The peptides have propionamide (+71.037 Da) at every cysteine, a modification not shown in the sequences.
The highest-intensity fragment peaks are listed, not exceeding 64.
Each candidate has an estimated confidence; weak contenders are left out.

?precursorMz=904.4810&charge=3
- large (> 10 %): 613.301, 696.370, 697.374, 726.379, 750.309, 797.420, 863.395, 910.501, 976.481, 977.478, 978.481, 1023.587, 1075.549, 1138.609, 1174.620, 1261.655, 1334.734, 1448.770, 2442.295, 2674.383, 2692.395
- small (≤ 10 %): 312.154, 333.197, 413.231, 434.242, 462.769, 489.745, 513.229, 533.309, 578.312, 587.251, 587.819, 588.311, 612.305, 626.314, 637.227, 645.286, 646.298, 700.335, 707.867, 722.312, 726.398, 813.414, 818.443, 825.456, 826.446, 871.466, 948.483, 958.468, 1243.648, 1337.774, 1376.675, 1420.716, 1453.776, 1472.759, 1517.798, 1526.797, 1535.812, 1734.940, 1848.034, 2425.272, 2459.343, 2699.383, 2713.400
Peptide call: LCLFDGNKVLSNIHTVRATWQPK (tentative)
Measured neutral mass: 2710.421 Da
Fragment matches: b10++ (587.82) | b14++ (813.41) | b10+ (1174.62) | b11-H2O+ (1243.65) | b11+ (1261.66)
Probably mixed in: YSPDCIIIVVSNPVDILTYVTWK, 3+, precursor 903.82. Ions: y3+ (434.24) | y4+ (533.31) | b5+ (637.23) | y5+ (696.37) | b6+ (750.31) | y6+ (797.42) | b7+ (863.40) | y7+ (910.50) | b8+ (976.48) | y8+ (1023.59) | b9+ (1075.55) | y9+ (1138.61) | y11+ (1334.73) | y12+ (1448.77) | y13+ (1535.81)

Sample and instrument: Origin (species): Homo sapiens. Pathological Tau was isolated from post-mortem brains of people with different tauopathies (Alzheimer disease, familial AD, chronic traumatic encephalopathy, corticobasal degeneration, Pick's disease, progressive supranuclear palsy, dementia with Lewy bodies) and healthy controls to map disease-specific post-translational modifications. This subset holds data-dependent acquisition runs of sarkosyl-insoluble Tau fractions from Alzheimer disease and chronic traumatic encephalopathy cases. The sample: material: cerebral cortex; clinical group: Alzheimer disease; extract: sarkosyl-insoluble fraction. The protease here was trypsin. MS used: timsTOF Pro.